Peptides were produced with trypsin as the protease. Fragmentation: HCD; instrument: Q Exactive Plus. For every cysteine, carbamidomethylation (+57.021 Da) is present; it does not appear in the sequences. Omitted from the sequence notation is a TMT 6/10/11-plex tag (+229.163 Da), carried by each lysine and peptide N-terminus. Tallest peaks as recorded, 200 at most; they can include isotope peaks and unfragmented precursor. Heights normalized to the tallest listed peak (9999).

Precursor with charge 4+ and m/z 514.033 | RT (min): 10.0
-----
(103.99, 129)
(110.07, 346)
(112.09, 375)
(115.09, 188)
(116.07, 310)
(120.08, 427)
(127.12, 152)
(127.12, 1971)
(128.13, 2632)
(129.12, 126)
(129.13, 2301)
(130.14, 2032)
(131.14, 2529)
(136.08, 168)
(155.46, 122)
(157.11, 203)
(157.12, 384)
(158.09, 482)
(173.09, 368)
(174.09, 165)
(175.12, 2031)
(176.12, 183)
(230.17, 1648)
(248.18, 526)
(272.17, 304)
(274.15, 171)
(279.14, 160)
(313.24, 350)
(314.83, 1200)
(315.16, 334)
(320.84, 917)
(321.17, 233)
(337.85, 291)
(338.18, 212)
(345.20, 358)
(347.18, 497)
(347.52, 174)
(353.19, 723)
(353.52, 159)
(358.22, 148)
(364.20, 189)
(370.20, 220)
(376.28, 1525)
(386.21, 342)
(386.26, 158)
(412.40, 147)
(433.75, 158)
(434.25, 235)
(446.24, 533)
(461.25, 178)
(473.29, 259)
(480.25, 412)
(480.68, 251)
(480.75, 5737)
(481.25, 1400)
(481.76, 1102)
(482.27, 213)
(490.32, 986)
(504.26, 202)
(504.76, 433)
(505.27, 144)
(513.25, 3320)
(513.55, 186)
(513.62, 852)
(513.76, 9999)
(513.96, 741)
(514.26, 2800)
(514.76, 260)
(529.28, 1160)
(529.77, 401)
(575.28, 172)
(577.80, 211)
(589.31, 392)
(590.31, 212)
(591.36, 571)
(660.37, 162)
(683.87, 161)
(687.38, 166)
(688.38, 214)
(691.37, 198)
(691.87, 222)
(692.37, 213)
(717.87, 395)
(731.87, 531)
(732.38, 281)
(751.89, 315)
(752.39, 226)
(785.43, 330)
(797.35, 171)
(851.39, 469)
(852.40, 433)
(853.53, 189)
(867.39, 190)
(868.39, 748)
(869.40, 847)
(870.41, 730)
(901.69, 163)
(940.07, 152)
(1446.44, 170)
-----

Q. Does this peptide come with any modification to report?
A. Modifications to report: none.

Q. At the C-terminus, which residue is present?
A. K = lysine.

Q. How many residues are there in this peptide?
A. Its length is 14 residues.

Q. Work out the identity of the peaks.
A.
376.28 y1 +K
490.32 y2 +N
591.36 y3 +T
345.20 b1 +D
446.24 b2 +T
575.28 b3 +E
480.75 b6^2 +TQR
529.28 b7^2 +P
577.80 b8^2 +P
731.87 b11^2 +PPN
473.29 y2-NH3
687.38 y4-H2O
688.38 y4-NH3
785.43 y5-NH3
386.21 internal TQR
112.09 imm R-NH3
230.17 cleaved tag
127.12 reporter ion
128.13 reporter ion
129.13 reporter ion
130.14 reporter ion
131.14 reporter ion
481.25 b6^2 isotope
481.76 b6^2 2nd isotope
529.77 b7^2 isotope
732.38 b11^2 isotope

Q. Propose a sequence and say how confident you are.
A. {"DTETQRPPPPNTNK": "99%"}